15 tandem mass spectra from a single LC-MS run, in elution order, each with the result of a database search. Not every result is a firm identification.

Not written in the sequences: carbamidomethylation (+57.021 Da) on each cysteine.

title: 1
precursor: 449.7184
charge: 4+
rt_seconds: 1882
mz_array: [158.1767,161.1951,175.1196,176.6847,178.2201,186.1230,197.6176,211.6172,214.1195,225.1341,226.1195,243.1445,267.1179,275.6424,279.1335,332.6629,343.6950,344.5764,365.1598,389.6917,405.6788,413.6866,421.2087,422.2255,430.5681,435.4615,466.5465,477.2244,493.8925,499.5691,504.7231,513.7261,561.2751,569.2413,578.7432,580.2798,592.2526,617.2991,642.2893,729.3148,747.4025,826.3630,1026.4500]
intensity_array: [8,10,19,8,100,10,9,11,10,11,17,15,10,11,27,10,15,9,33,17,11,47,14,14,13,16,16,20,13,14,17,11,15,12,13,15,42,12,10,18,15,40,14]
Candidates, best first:
* GKVNK[+114.0429]EEAPHDCAAR | 60%
* GK[+114.0429]VNKEEAPHDCAAR | 40%
Positional isomers that this scan does not fully resolve.
Protein match: m7GpppN-mRNA hydrolase (DCP2, Q8IU60)
Assigned peaks for the leading candidate:
175.12: y1
477.22: y4
592.25: y5
729.31: y6
365.16: y6^2+
826.36: y7
413.69: y7^2+
1026.45: y9
513.73: y9^2+
466.55: y11^3+
580.28: y14^3+
435.46: y14^4+
186.12: b2
493.89: b12^3+
504.72: y9-H2O^2+
569.24: y10-H2O^2+
214.12: int(VN)

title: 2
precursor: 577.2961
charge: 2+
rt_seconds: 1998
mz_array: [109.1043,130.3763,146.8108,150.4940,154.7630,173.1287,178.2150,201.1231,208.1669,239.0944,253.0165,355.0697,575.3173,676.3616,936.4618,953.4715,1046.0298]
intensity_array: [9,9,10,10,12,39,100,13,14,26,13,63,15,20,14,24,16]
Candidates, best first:
* SLNYTGEK[+114.0429]K | 75%
* SLNYTGEKK[+114.0429] | 15%
Positional isomers that this scan does not fully resolve.
Protein match: Fanconi anemia group I protein (FANCI, Q9NVI1)
Assigned peaks for the leading candidate:
575.32: y4
676.36: y5
953.47: y7
201.12: b2
173.13: a2

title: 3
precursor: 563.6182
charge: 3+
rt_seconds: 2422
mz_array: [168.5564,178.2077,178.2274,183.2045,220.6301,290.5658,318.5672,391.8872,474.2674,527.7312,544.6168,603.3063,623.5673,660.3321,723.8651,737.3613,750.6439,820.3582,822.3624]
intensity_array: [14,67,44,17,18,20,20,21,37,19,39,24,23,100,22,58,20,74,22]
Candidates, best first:
* KSPNLSK[+114.0429]CGEELGR | 70%
* K[+114.0429]SPNLSKCGEELGR | 15%
Positional isomers that this scan does not fully resolve.
Protein match: 26S proteasome non-ATPase regulatory subunit 8 (PSMD8, P48556)
Assigned peaks for the leading candidate:
474.27: y4
603.31: y5
660.33: y6
820.36: y7
737.36: y12^2+

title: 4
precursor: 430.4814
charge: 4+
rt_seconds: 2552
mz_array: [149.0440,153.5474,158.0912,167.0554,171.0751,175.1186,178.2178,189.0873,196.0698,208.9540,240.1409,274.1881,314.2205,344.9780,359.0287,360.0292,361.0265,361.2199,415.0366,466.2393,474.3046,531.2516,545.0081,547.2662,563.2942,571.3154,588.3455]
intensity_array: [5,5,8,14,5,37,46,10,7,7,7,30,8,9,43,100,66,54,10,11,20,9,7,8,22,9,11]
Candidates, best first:
* GSSTAKK[+114.0429]EDINLSVR | 50%
* GSSTAK[+114.0429]KEDINLSVR | 40%
Positional isomers that this scan does not fully resolve.
Protein match: Pachytene checkpoint protein 2 homolog (TRIP13, Q15645)
Assigned peaks for the leading candidate:
175.12: y1
274.19: y2
361.22: y3
474.30: y4
588.35: y5
158.09: y1-NH3
571.32: y5-NH3

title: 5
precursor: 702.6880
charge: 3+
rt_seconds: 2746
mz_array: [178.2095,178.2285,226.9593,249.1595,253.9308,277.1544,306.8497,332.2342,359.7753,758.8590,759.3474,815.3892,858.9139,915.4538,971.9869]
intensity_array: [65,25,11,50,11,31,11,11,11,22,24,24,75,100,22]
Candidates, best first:
* YLLSLK[+114.0429]EKEEDSSGHTR | 55%
* YLLSLKEK[+114.0429]EEDSSGHTR | 35%
Positional isomers that this scan does not fully resolve.
Protein match: DNA mismatch repair protein Msh6 (MSH6, P52701)
Assigned peaks for the leading candidate:
759.35: y7
758.86: y12^2+
815.39: y13^2+
858.91: y14^2+
915.45: y15^2+
971.99: y16^2+
277.15: b2
249.16: a2

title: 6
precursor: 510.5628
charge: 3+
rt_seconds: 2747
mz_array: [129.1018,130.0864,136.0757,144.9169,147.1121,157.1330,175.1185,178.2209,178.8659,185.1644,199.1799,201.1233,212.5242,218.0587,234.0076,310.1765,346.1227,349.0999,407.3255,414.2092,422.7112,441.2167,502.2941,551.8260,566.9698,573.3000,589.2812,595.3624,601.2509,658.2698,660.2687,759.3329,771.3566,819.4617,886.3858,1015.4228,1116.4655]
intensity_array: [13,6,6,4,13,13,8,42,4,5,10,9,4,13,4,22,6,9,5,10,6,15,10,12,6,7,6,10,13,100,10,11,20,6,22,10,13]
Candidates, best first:
* NGK[+114.0429]TEDLGCMYK | 99%
Elemental formula: C62H100N18O23S2; Calculated monoisotopic mass: 1528.6650 Da; Share of listed intensity explained: 63%; Cleavages seen: 9 of 11; Protein match: Cullin-3 (CUL3, Q13618)
Assigned peaks:
147.11: y1
310.18: y2
441.22: y3
601.25: y4
658.27: y5
771.36: y6
886.39: y7
1015.42: y8
1116.47: y9
414.21: b3
759.33: b6
129.10: y1-H2O
130.09: y1-NH3
218.06: int(GC)
346.12: int(TED)
349.10: int(GCM)
136.08: immonium Y

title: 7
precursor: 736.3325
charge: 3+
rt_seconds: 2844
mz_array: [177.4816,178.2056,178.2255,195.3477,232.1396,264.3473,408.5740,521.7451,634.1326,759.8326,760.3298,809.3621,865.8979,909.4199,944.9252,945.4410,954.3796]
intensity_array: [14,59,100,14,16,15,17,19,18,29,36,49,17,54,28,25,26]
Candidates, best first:
* GSSSASIVK[+114.0429]GQHEMSEMDGR | 90%
Elemental formula: C86H143N29O35S2; Calculated monoisotopic mass: 2205.9743 Da; Share of listed intensity explained: 48%; Cleavages seen: 7 of 19; Protein match: Desmoglein-2 (DSG2, Q14126)
Assigned peaks:
232.14: y2
954.38: y8
759.83: y12^2+
809.36: y13^2+
865.90: y14^2+
909.42: y15^2+
944.93: y16^2+
760.33: y12^2+ isotope

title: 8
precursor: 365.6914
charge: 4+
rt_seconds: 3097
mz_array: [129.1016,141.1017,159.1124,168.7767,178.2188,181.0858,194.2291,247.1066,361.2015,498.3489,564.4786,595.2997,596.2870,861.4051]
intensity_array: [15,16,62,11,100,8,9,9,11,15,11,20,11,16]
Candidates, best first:
* SVGK[+114.0429]IEHSFWR | 90%
Elemental formula: C66H98N20O18; Calculated monoisotopic mass: 1458.7368 Da; Share of listed intensity explained: 35%; Cleavages seen: 3 of 10; Protein match: DNA damage-binding protein 1 (DDB1, Q16531)
Assigned peaks:
361.20: y2
595.30: y4
861.41: y6
159.11: a2

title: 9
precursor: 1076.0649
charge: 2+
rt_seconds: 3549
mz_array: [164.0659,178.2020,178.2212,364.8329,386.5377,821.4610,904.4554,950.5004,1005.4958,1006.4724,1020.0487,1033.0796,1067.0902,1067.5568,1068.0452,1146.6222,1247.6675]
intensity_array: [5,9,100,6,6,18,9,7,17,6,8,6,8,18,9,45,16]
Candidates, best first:
* [+42.0106]-AFKDTGK[+114.0429]TPVEPEVAIHR | 45%
* [+42.0106]-AFK[+114.0429]DTGKTPVEPEVAIHR | 15%
Positional isomers that this scan does not fully resolve.
Assigned peaks for the leading candidate:
821.46: y7
950.50: y8
1146.62: y10
1247.67: y11
904.46: b7
1005.50: b8

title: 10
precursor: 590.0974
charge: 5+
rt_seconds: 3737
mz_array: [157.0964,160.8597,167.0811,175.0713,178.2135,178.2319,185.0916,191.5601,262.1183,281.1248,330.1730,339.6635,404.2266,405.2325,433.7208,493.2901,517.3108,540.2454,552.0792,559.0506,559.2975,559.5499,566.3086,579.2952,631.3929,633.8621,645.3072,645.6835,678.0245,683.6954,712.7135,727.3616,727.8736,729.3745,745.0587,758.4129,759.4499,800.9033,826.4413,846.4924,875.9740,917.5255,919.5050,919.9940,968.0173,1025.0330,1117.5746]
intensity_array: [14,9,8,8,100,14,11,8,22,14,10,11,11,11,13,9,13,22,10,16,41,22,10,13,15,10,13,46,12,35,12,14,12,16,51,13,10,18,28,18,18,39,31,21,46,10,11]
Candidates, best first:
* SSPSGPSNPSNPSVEEK[+114.0429]LEHLEKQVR | 60%
* SSPSGPSNPSNPSVEEKLEHLEK[+114.0429]QVR | 30%
Positional isomers that this scan does not fully resolve.
Protein match: BRI3-binding protein (BRI3BP, Q8WY22)
Assigned peaks for the leading candidate:
826.44: y12^2+
875.97: y13^2+
968.02: y15^2+
645.68: y15^3+
1025.03: y16^2+
683.70: y16^3+
712.71: y17^3+
745.06: y18^3+
175.07: b2

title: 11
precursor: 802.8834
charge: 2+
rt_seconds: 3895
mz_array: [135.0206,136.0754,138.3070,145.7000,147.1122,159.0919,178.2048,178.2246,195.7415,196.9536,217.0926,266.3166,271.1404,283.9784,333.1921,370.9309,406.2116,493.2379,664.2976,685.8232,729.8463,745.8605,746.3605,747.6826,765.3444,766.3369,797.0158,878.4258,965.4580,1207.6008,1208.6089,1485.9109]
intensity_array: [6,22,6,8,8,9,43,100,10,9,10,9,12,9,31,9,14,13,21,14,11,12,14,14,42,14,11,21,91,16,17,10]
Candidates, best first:
* FSYK[+114.0429]SITTDDWK | 99%
Elemental formula: C73H105N17O24; Calculated monoisotopic mass: 1603.7518 Da; Share of listed intensity explained: 50%; Cleavages seen: 8 of 11; Protein match: Leukotriene A-4 hydrolase (LTA4H, P09960)
Assigned peaks:
147.11: y1
333.19: y2
664.30: y5
765.34: y6
878.43: y7
965.46: y8
1207.60: y9
685.82: y10^2+
406.21: int(YK[+114.0429])
493.24: int(SYK[+114.0429])
136.08: immonium Y
159.09: immonium W
1208.61: y9 isotope

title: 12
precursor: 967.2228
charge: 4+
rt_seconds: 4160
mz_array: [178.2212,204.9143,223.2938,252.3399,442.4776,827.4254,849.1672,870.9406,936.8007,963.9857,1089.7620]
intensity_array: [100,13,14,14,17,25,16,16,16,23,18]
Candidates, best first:
* LHSFESHK[+114.0429]DEIFQVQWSPHNETILASSGTDRR | 60%
Assigned peaks:
827.43: y15^2+
870.94: y16^2+
963.99: y17^2+

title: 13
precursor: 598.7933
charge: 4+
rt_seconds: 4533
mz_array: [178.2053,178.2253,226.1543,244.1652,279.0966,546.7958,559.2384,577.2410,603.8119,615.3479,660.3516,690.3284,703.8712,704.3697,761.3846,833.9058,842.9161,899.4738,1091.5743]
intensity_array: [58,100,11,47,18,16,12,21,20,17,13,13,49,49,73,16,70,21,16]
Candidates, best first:
* TTGFGMIYDSLDYAK[+114.0429]KNEPK | 80%
* TTGFGMIYDSLDYAKK[+114.0429]NEPK | 10%
Positional isomers that this scan does not fully resolve.
Protein match: Small ribosomal subunit protein eS24 (RPS24, P62847)
Assigned peaks for the leading candidate:
244.17: y2
615.35: y5
603.81: y9^2+
660.35: y10^2+
703.87: y11^2+
761.38: y12^2+
842.92: y13^2+
226.15: y2-H2O
833.91: y13-H2O^2+
577.24: b6-H2O
690.33: b7-H2O
279.10: int(YD)
704.37: y11^2+ isotope

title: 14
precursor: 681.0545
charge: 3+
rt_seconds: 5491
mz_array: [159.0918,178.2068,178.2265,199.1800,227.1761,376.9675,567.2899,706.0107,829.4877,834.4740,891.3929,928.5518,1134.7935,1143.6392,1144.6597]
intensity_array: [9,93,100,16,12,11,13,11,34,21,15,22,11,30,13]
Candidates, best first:
* LLM[+15.9949]PSQLVSQVGK[+114.0429]ELLR | 90%
Elemental formula: C89H157N25O27S; Calculated monoisotopic mass: 2040.1401 Da; Share of listed intensity explained: 32%; Cleavages seen: 5 of 16; Protein match: DNA damage-inducible transcript 4 protein (DDIT4, Q9NX09)
Assigned peaks:
829.49: y6
928.55: y7
1143.64: y9
834.47: y14^2+
227.18: b2
199.18: a2

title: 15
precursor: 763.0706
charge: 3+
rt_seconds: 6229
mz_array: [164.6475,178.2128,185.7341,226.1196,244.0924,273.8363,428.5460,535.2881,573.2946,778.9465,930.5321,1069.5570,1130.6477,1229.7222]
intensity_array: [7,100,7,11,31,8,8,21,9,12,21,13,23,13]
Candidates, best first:
* DQVELVENMVTVGK[+114.0429]TILER | 60%
Assigned peaks:
930.53: y7
1130.65: y9
1229.72: y10
244.09: b2

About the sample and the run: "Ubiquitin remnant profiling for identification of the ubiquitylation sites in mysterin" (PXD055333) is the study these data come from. This one is from Homo sapiens. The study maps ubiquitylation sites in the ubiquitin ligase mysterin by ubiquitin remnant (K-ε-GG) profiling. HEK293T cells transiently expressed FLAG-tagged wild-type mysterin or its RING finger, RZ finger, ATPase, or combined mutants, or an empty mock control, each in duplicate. The sample: strain: HEK293T; material: cells; genotype: mysterin RING finger and ATPase mutant (H4014N/K2426A/K2775A) overexpression; extract: K-ε-GG ubiquitin remnant peptide enrichment. Digestion was done with trypsin. Spectra were recorded on Orbitrap Fusion Lumos using HCD fragmentation.